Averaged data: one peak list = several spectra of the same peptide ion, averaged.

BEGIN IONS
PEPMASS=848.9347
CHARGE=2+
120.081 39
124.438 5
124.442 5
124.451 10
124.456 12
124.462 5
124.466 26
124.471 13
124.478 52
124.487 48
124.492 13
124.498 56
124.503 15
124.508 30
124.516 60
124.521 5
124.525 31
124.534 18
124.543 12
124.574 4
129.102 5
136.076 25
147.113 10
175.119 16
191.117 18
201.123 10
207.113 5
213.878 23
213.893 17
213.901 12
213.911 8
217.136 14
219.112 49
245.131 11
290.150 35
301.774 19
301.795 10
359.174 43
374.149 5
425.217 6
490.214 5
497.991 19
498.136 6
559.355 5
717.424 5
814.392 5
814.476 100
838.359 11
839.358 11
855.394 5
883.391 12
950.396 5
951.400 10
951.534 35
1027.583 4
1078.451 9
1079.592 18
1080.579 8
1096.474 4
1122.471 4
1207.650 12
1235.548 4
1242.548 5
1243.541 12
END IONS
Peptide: MLNMQQHPSAIASLR (firm)
PTMs: none
Formula: C71H121N23O21S2
Bond coverage: 9 of 14
Order not shown by the fragments: M1-L2, S9-A10, I11-L14
Fragment matches: {"y8+": 814.476, "b3+": 359.174, "y9+": 951.534, "y10+": 1079.592, "y1+": 175.119, "a2+": 217.136, "b7+": 883.391, "y11+": 1207.650, "b2+": 245.131, "y10+ isotope": 1080.579, "a7+": 855.394, "b4+": 490.214, "y7+": 717.424, "y5+": 559.355, "int(NMQ)": 374.149}

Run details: The sample comes from Escherichia coli. The technique used to fragment the peptides was HCD.